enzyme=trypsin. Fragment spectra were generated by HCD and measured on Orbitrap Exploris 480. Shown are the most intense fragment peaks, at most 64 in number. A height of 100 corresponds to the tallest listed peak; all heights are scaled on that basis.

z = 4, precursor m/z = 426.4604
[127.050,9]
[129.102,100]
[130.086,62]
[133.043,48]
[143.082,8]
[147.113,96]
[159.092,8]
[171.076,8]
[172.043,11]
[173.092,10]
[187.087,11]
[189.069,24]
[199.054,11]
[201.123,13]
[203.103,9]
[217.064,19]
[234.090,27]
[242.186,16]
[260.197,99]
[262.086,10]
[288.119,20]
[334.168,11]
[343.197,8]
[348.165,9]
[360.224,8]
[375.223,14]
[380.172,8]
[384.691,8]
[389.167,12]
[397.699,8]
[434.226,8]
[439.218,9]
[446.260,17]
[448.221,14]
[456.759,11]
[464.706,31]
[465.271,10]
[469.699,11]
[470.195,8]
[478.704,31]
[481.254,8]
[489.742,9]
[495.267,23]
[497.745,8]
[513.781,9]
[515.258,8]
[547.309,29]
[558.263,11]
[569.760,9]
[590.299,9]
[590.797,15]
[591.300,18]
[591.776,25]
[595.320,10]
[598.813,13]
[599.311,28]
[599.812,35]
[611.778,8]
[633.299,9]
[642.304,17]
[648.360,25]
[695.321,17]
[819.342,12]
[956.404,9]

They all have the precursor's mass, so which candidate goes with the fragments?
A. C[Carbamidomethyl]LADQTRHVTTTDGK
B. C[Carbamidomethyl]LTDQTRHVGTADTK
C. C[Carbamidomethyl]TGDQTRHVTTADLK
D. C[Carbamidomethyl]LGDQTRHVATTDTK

C
b and y ions matched in the spectrum: 3 for A, 2 for B, 11 for C and 1 for D.

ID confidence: 99%
Peak assignments: 147.113 [y1]; 260.197 [y2]; 375.223 [y3]; 446.260 [y4]; 547.309 [y5]; 648.360 [y6]; 481.254 [y13^3]; 262.086 [b2]; 819.342 [b7]; 956.404 [b8]; 478.704 [b8^2]; 129.102 [y1-H2O]; 130.086 [y1-NH3]; 242.186 [y2-H2O]; 469.699 [b8-H2O^2]; 470.195 [b8-NH3^2]; 569.760 [b10-H2O^2]; 133.043 [a1]; 234.090 [a2]; 173.092 [internal TA]; 201.123 [internal VT]; 203.103 [internal TT]; 288.119 [internal TAD]; 389.167 [internal TTAD]